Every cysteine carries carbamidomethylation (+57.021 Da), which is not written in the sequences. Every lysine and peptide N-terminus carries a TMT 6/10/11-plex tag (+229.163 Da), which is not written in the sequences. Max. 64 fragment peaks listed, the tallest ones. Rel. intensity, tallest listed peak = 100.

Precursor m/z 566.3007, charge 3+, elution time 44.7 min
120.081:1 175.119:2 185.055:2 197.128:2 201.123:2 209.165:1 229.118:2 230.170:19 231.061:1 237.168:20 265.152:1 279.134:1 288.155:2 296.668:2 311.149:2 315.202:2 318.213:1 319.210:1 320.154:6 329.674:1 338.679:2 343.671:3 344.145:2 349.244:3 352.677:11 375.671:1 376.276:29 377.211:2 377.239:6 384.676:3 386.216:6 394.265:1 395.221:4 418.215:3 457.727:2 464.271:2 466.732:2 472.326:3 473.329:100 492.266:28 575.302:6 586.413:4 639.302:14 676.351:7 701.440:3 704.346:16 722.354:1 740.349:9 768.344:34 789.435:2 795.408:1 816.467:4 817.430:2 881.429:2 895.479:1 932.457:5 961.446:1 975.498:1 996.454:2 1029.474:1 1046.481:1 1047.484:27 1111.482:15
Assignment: FDM[+15.9949]ELDDLPK (firm, 99%)
Calculated monoisotopic mass: 1695.8795 Da
Explained intensity: 81%
Backbone bonds with an ion: 9 of 9
Neutral mass: 1695.880 Da
Labelled peaks:
473.329  y2
768.344  b4
376.276  y1
492.266  b2
1047.484  b7-CH4SO
237.168  y2++
230.170  cleaved tag
704.346  b4-CH4SO
1111.482  b7
639.302  b3
740.349  a4
575.302  b3-CH4SO
377.239  b1
932.457  b6-CH4SO
586.413  y3
816.467  y5
701.440  y4
349.244  a1
996.454  b6
201.123  internal LD-CO
817.430  b5-CH4SO
344.145  internal LDD
229.118  internal LD
464.271  a2
881.429  b5
120.081  Imm-F
231.061  internal DD

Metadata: The sample originates from Rattus norvegicus. Sample details: material: whole brain. Digestion enzyme: trypsin. The mass spectrometer used was Orbitrap Fusion, with HCD as the fragmentation method.